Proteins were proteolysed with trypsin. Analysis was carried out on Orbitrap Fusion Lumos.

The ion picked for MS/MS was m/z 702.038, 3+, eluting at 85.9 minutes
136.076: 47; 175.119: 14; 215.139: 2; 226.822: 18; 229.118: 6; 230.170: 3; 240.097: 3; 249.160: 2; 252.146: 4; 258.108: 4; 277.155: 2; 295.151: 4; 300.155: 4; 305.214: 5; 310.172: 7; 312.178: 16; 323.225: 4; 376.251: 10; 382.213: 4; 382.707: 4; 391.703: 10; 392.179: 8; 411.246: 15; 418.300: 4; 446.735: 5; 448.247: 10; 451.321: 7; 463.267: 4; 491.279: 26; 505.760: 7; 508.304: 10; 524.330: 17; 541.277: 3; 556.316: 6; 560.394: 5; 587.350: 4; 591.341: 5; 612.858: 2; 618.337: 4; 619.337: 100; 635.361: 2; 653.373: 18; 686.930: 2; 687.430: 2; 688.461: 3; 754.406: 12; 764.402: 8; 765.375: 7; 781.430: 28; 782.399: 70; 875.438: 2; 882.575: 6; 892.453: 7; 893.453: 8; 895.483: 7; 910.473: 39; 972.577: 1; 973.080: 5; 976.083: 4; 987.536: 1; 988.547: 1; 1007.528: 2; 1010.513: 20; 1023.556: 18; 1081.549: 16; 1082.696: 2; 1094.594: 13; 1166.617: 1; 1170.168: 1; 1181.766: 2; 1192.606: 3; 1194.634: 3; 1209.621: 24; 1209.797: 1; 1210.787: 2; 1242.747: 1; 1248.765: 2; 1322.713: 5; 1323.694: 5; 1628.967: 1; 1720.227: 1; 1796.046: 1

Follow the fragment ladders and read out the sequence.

The precursor's neutral mass is 2103.092 Da, given m/z 702.038 and charge 3+.

y ladder from the C-terminus, baseline water + proton = 19.018:
y1 175.119: +156.101 = R
y2 312.178: +137.059 = H
y3 411.246: +99.068 = V
y4 524.330: +113.084 = L/I
y5 653.373: +129.043 = E
y6 781.430: +128.057 = Q
y7 910.473: +129.043 = E
y8 1023.556: +113.083 = L/I
y9 1094.594: +71.038 = A
y10 1209.621: +115.027 = D
y11 1322.713: +113.092 = L/I
From the end of the y ladder to the whole peptide (MH+): 781.39 = an open gap

In the b series, reading runs from the N-terminus and begins at a proton (1.007):
b1 376.251: +375.244 = A with the terminal +304.21
b2 491.279: +115.028 = D
b3 619.337: +128.058 = Q
b4 782.399: +163.062 = Y
b5 895.483: +113.084 = L/I
b6 1010.513: +115.030 = D
b7 1081.549: +71.036 = A
b8 1194.634: +113.085 = L/I

The assignment is [TMTpro]-ADQYLDALEQEIVHR, and calculation gives its mass as 2103.092 Da. The masses do not tell L from I, so that choice is not read from the ladders.

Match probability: 99%
Marked peaks: immonium Y (136.076), y1 (175.119), internal LD (229.118), internal EQ-H2O (240.097), internal YL-CO (249.160), internal EQ (258.108), internal YL (277.155), y2-NH3 (295.151), internal LDA (300.155), intact tag (305.214), y2 (312.178), b1 (376.251), y6-H2O 2+ (382.213), y6-NH3 2+ (382.707), internal YLD (392.179), y3 (411.246), y7-H2O 2+ (446.735), b2 (491.279), y4 (524.330), a3 (591.341), b3 (619.337), y5-H2O (635.361), y5 (653.373), a4 (754.406), b4-NH3 (765.375), y6 (781.430), b4 (782.399), y7-NH3 (893.453), b5 (895.483), y7 (910.473), b6 (1010.513), y8 (1023.556), b7 (1081.549), y9 (1094.594), y10-NH3 (1192.606), b8 (1194.634), y10 (1209.621), y11 (1322.713)